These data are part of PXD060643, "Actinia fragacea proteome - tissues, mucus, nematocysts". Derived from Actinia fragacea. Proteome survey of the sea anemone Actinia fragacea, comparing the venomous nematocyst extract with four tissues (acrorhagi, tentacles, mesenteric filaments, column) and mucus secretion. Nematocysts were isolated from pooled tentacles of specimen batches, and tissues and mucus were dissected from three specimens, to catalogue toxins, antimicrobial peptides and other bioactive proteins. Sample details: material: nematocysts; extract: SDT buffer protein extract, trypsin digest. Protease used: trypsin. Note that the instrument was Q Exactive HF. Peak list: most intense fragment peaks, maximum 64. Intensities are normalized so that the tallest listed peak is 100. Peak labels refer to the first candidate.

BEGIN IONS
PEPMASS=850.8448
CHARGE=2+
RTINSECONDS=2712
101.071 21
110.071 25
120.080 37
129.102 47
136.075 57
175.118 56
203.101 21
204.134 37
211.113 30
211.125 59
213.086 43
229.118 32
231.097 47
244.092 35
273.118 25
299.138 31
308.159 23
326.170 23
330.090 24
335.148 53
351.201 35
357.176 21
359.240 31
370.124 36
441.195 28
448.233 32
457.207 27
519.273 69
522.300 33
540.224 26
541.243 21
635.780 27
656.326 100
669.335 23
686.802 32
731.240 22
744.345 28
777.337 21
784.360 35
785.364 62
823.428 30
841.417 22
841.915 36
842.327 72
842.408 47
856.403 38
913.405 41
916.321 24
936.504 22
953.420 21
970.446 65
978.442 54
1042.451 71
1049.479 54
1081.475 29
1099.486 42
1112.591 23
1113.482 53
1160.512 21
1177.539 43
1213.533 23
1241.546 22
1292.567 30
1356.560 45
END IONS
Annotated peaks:
  175.118 y1+
  335.148 y2+
  448.233 y3+
  519.273 y4+
  656.326 y5+
  785.364 y6+
  856.403 y7+
  970.446 y8+
  1099.486 y9+
  1213.533 y10+
  635.780 y11++
  330.090 b2+
  731.240 b6+
  916.321 b8+
  953.420 y8-NH3+
  1081.475 y9-H2O+
  541.243 y9-H2O++
  842.327 p-NH3++
  273.118 int. TGN
  110.071 Imm-H
Suggested sequence: C[Pyro-carbamidomethyl]WTGNENAEHAIC[Carbamidomethyl]R [0.75]
Precursor neutral mass: 1699.675 Da